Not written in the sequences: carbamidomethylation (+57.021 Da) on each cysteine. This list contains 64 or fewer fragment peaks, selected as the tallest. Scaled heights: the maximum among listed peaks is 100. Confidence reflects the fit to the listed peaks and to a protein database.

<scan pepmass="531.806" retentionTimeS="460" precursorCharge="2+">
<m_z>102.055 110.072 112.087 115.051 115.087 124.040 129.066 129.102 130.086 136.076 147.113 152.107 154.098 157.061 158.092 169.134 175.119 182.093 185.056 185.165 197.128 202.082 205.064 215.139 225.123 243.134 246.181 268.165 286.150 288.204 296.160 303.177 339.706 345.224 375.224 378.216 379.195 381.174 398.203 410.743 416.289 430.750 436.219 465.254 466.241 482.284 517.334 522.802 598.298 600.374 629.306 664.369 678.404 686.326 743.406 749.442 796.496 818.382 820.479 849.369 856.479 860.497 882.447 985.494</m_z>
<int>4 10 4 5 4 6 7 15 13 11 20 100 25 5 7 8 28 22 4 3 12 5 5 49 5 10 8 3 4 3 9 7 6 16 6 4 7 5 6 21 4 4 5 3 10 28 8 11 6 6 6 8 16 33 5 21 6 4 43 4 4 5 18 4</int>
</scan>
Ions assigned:
ion	m/z
y1	175.12
y2	288.20
y3	345.22
y4	482.28
y5	678.40
y5++	339.71
y6	749.44
y6++	375.22
y7	820.48
y7++	410.74
b2	243.13
y1-NH3	158.09
y4-NH3	465.25
b2-H2O	225.12
b3-H2O	296.16
a1	102.06
a2	215.14
precursor-H2O++	522.80
imm. H	110.07
imm. R-NH3	112.09
Hits:
  EIAAK(cr)HGIR | 0.99
Modifications: crotonylation on K5
Elemental formula: C47H79N15O13
From protein: Ferric uptake regulation protein (fur, P0A9B1)
Order not shown by the fragments: E1-I2

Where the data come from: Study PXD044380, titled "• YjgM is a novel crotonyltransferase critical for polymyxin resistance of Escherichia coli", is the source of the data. The sample was obtained from Escherichia coli. Sample details: material: whole-cell protein; genotype: wild type; extract: crotonyl-lysine peptide enrichment. enzyme=trypsin. MS instrument: Q Exactive | fragmentation: HCD.